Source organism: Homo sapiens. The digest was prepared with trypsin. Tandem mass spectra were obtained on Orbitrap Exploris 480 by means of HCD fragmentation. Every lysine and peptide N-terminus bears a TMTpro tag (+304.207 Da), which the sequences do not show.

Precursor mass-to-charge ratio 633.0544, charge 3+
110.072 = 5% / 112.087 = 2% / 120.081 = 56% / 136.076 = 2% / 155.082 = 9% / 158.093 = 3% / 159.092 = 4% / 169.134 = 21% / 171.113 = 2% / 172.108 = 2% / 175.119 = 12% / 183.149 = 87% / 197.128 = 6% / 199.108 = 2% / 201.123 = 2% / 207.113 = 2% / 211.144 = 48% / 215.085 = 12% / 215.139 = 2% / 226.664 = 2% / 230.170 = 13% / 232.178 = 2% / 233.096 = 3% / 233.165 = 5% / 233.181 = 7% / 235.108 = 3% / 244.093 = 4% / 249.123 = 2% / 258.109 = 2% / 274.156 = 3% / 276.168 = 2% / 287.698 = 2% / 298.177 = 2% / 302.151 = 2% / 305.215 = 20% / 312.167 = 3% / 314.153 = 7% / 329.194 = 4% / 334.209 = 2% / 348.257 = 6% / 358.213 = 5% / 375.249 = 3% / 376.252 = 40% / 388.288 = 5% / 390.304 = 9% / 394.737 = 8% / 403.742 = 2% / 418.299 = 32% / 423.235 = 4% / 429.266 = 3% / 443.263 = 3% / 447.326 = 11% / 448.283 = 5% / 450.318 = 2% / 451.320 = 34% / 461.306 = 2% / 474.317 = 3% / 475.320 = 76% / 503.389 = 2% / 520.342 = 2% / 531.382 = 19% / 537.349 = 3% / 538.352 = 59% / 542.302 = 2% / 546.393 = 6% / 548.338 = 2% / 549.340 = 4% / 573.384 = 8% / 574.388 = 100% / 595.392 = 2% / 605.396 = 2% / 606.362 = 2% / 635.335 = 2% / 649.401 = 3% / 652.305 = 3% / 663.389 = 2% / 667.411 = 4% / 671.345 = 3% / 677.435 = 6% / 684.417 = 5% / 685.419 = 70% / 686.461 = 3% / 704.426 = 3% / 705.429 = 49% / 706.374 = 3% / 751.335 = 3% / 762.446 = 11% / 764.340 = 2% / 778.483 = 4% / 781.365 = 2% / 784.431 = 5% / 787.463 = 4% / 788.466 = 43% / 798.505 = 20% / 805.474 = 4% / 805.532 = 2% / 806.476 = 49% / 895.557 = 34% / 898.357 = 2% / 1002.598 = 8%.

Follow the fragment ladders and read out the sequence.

Charge 3+ and m/z 633.0544 put the neutral mass of the precursor at 1896.141 Da.

Reading the y ions from the C-terminus, with water plus a proton (19.018) as the start:
y1 451.320: +432.302 = K(+304.21)
y2 538.352: +87.032 = S
y3 685.419: +147.067 = F
y4 798.505: +113.086 = L/I
y5 895.557: +97.052 = P
Gap from the last y ion to MH+: 1001.59 = residues left unassigned

Beginning at a proton (1.007), read the b ions from the N-terminus:
b1 376.252: +375.245 = A with the terminal +304.21
b2 475.320: +99.068 = V
b3 574.388: +99.068 = V
b4 705.429: +131.041 = M
b5 806.476: +101.047 = T
b7 1002.598: +196.122 = possibly P + V (order not shown)

These steps get as far as AVVMT[196.122 Da]PLFSK, leaving the gaps open. Each L may be isoleucine.

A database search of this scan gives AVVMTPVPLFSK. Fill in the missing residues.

PV weighs 196.121, for the gap of 196.122.
Peptide mass: 1896.140 Da (calculated).

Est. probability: 99%
Ion assignments:
m/z 451.320: y1 +K
m/z 538.352: y2 +S
m/z 685.419: y3 +F
m/z 798.505: y4 +L
m/z 895.557: y5 +P
m/z 448.283: y5++
m/z 376.252: b1 +A
m/z 475.320: b2 +V
m/z 574.388: b3 +V
m/z 705.429: b4 +M
m/z 806.476: b5 +T
m/z 1002.598: b7 +PV
m/z 520.342: y2-H2O
m/z 667.411: y3-H2O
m/z 334.209: y3-H2O++
m/z 788.466: b5-H2O
m/z 348.257: a1
m/z 447.326: a2
m/z 546.393: a3
m/z 677.435: a4
m/z 778.483: a5
m/z 169.134: int(PV-CO)
m/z 171.113: int(TP-CO)
m/z 183.149: int(PL-CO)
m/z 197.128: int(PV)
m/z 199.108: int(TP)
m/z 207.113: int(FS-CO)
m/z 211.144: int(PL)
m/z 215.085: int(MT-H2O)
m/z 233.096: int(MT)
m/z 235.108: int(FS)
m/z 298.177: int(TPV)
m/z 358.213: int(PLF)
m/z 120.081: F immonium
m/z 305.215: cleaved tag